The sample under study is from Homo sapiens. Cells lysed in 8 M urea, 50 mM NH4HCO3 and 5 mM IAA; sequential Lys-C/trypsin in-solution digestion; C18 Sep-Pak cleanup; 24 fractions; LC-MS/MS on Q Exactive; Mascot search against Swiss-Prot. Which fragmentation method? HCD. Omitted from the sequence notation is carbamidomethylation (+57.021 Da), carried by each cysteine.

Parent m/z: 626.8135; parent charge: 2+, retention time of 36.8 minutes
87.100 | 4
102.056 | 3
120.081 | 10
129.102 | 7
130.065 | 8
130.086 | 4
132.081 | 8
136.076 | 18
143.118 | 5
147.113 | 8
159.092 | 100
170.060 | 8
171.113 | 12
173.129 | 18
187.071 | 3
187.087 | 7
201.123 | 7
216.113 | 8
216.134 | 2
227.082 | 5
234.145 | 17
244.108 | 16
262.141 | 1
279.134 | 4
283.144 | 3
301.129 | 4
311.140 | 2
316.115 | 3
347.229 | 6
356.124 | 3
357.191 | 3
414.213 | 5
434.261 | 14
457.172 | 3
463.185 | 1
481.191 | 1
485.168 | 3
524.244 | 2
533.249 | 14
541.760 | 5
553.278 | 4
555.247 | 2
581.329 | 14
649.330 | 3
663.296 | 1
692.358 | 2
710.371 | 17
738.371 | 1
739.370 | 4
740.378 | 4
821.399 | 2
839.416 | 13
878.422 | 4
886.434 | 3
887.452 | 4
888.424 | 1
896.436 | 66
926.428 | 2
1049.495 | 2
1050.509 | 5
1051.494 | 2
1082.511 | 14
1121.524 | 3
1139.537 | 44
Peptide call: IGWGEEFSLSK
Confidence: confident
Modified residues: none
Chemical formula: C58H85N13O18
Error: -0.9 ppm
Cleavages seen: 10 of 10
Protein's organism: Homo sapiens
Order not fixed by the main ion series: none
Ion assignments: 102.056: imm E, 120.081: imm F, 129.102: y1-H2O, 130.086: y1-NH3, 143.118: a2, 147.113: y1, 159.092: imm W, 171.113: b2, 173.129: int. SL-CO, 187.071: int. GE, 201.123: int. SL, 216.113: int. GW-CO, 216.134: y2-H2O, 234.145: y2, 244.108: int. GW, 301.129: int. GWG, 316.115: int. GEE, 347.229: y3, 357.191: b3, 414.213: b4, 434.261: y4, 463.185: int. GEEF, 533.249: y9-NH3 2+, 541.760: y9 2+, 581.329: y5, 692.358: y6-H2O, 710.371: y6, 821.399: y7-H2O, 839.416: y7, 878.422: y8-H2O, 896.436: y8, 1082.511: y9, 1121.524: y10-H2O, 1139.537: y10